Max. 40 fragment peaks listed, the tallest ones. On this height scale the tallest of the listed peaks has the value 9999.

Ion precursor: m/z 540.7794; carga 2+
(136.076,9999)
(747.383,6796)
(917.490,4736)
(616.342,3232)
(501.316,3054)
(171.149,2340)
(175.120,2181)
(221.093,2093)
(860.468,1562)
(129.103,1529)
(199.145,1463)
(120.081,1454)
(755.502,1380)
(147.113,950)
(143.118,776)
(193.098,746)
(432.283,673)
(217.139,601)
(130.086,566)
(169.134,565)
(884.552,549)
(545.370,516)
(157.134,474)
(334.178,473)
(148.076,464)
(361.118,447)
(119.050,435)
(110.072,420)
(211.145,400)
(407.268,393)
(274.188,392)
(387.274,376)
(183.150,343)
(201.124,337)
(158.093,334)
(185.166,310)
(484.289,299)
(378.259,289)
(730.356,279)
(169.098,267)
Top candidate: YGIMDNLVR (99%)
Modified residues: none
Chemical formula: C47H77N13O14S
Theoretical neutral mass: 1079.5434 Da
Explained intensity: 68%
Measured neutral mass: 1079.544 Da
Order taken from the database: none
Matched peaks: Imm-Y = 136.076, y1-NH3 = 158.093, y1 = 175.120, a2 = 193.098, b2 = 221.093, y2 = 274.188, b3 = 334.178, int MDN = 361.118, y3 = 387.274, y4-NH3 = 484.289, y4 = 501.316, y5 = 616.342, y6-NH3 = 730.356, y6 = 747.383, y7 = 860.468, y8 = 917.490

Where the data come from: Peptides were produced with trypsin as the protease. Fragmentation technique: HCD.